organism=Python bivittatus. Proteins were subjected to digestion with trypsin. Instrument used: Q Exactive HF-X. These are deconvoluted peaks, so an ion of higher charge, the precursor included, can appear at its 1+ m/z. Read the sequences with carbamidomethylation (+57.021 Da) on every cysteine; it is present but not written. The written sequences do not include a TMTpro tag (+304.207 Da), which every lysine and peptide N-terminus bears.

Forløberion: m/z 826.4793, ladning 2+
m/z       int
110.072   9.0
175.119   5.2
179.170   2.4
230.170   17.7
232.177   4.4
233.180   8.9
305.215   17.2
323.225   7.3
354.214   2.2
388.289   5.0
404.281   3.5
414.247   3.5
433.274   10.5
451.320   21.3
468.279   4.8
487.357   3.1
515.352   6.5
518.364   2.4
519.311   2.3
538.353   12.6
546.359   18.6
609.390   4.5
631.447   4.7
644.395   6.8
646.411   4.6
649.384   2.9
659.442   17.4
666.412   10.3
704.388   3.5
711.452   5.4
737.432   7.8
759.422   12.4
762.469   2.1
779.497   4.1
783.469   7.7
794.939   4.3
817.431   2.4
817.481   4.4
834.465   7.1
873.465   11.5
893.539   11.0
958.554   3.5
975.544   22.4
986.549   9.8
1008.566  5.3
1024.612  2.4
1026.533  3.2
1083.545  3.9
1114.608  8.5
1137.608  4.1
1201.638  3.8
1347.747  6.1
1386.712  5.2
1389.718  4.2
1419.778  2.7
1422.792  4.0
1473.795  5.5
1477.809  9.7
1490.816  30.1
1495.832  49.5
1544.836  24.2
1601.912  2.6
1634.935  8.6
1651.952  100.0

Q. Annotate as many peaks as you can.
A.
451.320,y1
538.353,y2
666.412,y3
779.497,y4
893.539,y5
1008.566,y6
1137.608,y7
515.352,b2
644.395,b3
759.422,b4
873.465,b5
986.549,b6
1114.608,b7
1201.638,b8
649.384,y3-NH3
762.469,y4-NH3
487.357,a2
958.554,a6
817.481,p-H2O^2
1651.952,p
305.215,tag ion

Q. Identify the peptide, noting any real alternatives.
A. PLEDNIQSK, very high

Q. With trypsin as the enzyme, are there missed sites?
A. No missed sites.

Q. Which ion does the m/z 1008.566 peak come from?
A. The ion at m/z 1008.566 is y6, corresponding to the last 6 residues (DNIQSK), charge 1+.

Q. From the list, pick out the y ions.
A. y1, y2, y3, y4, y5, y6 and y7.